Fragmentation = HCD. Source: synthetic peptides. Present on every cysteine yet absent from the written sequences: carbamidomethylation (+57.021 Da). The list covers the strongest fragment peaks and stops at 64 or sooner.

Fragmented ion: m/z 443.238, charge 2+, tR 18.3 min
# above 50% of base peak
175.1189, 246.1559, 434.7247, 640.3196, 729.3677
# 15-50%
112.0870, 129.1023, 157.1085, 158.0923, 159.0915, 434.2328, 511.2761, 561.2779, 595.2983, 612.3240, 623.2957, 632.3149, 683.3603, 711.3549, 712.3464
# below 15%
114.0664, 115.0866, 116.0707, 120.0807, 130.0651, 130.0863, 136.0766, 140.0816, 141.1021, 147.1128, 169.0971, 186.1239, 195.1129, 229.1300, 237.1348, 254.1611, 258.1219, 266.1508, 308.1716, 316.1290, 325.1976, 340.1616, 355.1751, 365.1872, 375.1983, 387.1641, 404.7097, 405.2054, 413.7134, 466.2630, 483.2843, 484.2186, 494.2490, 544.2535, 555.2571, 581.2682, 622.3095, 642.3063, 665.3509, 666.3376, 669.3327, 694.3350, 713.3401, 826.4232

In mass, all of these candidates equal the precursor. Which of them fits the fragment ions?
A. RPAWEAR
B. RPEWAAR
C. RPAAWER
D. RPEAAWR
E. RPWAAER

Answer: A
Totals of matched b and y ions: 12 for A, 8 for B, 8 for C, 6 for D and 8 for E.

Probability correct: 99%
What each peak is:
y1	175.1189
y2	246.1559
y3	375.1983
y4	561.2779
y5	632.3149
y6	729.3677
y6²⁺	365.1872
b2	254.1611
b3	325.1976
b4	511.2761
b5	640.3196
b6	711.3549
y1-H2O	157.1085
y1-NH3	158.0923
y2-NH3	229.1300
y4-NH3	544.2535
y6-NH3	712.3464
b2-NH3	237.1348
b3-NH3	308.1716
b4-NH3	494.2490
b5-H2O	622.3095
b5-NH3	623.2957
b6-NH3	694.3350
a4	483.2843
a5	612.3240
a6	683.3603
parent-H2O²⁺	434.2328
parent-NH3²⁺	434.7247
internal-PA-CO	141.1021
internal-PA	169.0971
internal-AW	258.1219
internal-WE	316.1290
internal-PAW	355.1751
internal-AWE	387.1641
internal-PAWE	484.2186
internal-PAWEA	555.2571
imm. R-NH3	112.0870
imm. W	159.0915